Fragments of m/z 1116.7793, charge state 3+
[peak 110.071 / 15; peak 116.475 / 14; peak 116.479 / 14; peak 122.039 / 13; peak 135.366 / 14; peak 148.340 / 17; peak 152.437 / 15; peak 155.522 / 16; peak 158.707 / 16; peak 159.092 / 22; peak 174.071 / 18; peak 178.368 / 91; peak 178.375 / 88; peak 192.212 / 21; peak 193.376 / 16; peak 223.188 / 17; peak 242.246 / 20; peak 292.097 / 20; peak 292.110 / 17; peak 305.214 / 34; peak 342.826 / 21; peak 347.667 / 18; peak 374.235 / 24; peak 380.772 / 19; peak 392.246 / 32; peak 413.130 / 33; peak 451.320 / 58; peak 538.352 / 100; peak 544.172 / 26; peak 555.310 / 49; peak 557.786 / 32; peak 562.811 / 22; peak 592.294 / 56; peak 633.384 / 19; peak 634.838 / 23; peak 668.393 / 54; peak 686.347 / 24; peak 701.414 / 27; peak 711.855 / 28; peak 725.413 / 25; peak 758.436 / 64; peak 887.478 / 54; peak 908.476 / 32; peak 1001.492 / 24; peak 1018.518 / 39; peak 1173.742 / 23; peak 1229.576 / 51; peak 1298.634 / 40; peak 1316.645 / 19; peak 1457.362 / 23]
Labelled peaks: 451.32 (y1 +K(+304.21)) | 538.35 (y2 +S) | 701.41 (y3 +Y) | 758.44 (y4 +G) | 887.48 (y5 +E) | 1018.52 (y6 +M) | 1316.65 (y9 +PSN) | 392.25 (b1 +(+304.21)-S) | 555.31 (b2 +Y) | 668.39 (b3 +I) | 725.41 (b4 +G) | 1001.49 (y6-NH3) | 1298.63 (y9-H2O) | 908.48 (b6-H3PO4) | 110.07 (H immonium) | 305.21 (whole tag)
Leading candidate: (+304.21)-SYIGS(+79.97)NHS(+79.97)S(+79.97)LGSMS(+79.97)PSNMEGYSK(+304.21) (outside chance, 30%) / (+304.21)-SYIGS(+79.97)NHS(+79.97)SLGS(+79.97)MS(+79.97)PSNMEGYSK(+304.21) (outside chance, 25%) / (+304.21)-SYIGS(+79.97)NHSS(+79.97)LGS(+79.97)MS(+79.97)PSNMEGYSK(+304.21) (outside chance, 15%) / (+304.21)-SYIGSNHS(+79.97)S(+79.97)LGS(+79.97)MS(+79.97)PSNMEGYSK(+304.21) (outside chance, 5%) / something unlisted (outside chance, 25%)
Same sequence; the site is what is uncertain.
Source protein: Coxsackievirus and adenovirus receptor homolog (Cxadr, P97792)
Protein positions: 293-315
Taxon: Mus musculus

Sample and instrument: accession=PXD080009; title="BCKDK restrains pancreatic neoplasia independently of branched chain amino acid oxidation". In terms of species, the sample is from Mus musculus. Sample details: material: pancreas tissue; extract: phosphopeptide enrichment (Fe-NTA). The protease here was trypsin. The instrument was Orbitrap Fusion Lumos, and the fragmentation method was HCD.